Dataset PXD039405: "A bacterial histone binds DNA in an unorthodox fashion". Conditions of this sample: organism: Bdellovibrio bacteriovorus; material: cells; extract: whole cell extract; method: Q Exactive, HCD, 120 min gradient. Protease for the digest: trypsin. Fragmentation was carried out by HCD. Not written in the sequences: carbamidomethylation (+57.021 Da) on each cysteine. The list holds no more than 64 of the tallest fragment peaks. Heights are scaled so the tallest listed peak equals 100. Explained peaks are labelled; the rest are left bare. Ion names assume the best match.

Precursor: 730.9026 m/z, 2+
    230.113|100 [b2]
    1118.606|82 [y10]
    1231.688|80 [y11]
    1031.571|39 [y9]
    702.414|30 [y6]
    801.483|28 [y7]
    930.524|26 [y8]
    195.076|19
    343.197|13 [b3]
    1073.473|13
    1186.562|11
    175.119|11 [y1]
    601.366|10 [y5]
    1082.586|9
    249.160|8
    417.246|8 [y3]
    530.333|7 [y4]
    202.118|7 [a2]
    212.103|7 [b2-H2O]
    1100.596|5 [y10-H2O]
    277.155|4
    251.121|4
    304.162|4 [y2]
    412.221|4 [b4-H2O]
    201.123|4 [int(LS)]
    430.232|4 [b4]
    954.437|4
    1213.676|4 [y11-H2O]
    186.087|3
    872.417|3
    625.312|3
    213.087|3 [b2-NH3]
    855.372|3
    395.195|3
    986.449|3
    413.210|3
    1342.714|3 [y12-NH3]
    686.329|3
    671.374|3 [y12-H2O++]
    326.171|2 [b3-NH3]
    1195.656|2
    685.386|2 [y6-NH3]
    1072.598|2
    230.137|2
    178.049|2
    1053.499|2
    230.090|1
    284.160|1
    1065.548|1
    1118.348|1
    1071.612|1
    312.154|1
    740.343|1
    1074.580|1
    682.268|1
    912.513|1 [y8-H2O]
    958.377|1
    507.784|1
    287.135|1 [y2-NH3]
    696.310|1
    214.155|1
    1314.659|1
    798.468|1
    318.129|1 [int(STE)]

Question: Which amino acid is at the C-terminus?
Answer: It is arginine (R).

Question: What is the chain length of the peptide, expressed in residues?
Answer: It contains 13 residues.

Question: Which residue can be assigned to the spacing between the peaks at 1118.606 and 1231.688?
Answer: Peak-to-peak difference 113.082; matches leucine or isoleucine (L/I), residue mass 113.084.

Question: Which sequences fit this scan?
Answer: TQLSTEVTALLER
Match confidence: 0.99
Probable co-eluting peptide: LYLSNWNYFSR/2 at m/z 731.86, with b2 = 277.155, y5 = 686.329, y7 = 986.449, y8 = 1073.473, y9 = 1186.562